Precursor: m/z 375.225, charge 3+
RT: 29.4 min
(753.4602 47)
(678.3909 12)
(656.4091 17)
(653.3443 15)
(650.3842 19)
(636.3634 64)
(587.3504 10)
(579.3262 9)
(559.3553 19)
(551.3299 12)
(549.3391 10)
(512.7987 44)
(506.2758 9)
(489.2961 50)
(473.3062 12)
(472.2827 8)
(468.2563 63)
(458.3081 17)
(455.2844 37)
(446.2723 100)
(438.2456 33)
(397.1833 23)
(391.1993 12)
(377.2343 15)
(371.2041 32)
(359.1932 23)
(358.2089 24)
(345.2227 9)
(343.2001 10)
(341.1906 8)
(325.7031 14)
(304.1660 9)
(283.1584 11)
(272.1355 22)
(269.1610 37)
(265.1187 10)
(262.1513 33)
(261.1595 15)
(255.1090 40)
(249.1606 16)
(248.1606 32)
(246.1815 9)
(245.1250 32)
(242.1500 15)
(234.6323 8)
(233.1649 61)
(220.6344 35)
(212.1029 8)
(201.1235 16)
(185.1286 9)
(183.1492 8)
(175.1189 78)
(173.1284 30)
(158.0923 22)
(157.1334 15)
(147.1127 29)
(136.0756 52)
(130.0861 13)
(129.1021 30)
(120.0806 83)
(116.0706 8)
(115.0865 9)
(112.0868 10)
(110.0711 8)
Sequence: VN[Deamidated]RPPIALSR, probability 0.99
Elemental formula: C49H86N16O14
Calculated mass: 1122.6509 Da
Explained intensity: 38%
Bonds covered: 8 of 9
Neutral mass: 1122.653 Da
Peaks accounted for: 175.1189 is y1+; 262.1513 is y2+; 446.2723 is y4+; 559.3553 is y5+; 656.4091 is y6+; 753.4602 is y7+; 377.2343 is y7++; 455.2844 is y8++; 512.7987 is y9++; 371.2041 is b3+; 468.2563 is b4+; 234.6323 is b4++; 283.1584 is b5++; 678.3909 is b6+; 158.0923 is y1-NH3+; 245.1250 is y2-NH3+; 358.2089 is y3-NH3+; 112.0868 is immonium R-NH3

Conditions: The proteins underwent trypsin digestion. Mass spectrometer: Orbitrap Fusion Lumos.